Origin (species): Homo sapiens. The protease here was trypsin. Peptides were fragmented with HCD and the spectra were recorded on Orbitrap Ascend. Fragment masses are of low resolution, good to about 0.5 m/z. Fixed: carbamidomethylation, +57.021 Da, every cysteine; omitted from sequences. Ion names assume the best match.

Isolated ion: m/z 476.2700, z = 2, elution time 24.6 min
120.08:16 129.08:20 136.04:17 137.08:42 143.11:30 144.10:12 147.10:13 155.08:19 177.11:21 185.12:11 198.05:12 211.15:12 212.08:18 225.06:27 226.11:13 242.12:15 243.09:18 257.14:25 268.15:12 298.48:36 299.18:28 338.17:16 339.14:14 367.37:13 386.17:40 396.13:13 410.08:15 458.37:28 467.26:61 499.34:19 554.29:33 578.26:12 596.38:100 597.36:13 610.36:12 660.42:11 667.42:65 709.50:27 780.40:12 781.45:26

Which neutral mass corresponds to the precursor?
Applying (m/z − 1.00728) × 2 yields 950.525 Da.

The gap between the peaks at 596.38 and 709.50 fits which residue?
The gap comes to 113.12. The residue that fits is leucine or isoleucine (L/I), residue mass 113.08.

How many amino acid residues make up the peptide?
Peptide length = 9 residues.

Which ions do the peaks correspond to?
y1 +K[+8.0142] at 155.08; y2 +G at 212.08; y3 +S at 299.18; y4 +S at 386.17; y5 +L at 499.34; y6 +P at 596.38; y6²⁺ at 298.48; y7 +L at 709.50; b2 +QN at 243.09; y1-H2O at 137.08; b2-H2O at 225.06; b3-H2O at 338.17; b8-NH3 at 780.40; precursor-H2O²⁺ at 467.26; y6 iso1 at 597.36

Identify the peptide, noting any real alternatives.
QNLPLSSGK[+8.0142] 99%

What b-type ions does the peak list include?
b2.

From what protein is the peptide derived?
3-mercaptopyruvate sulfurtransferase (MPST, P25325), residues 138 to 146.

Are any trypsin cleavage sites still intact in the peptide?
No missed cleavages.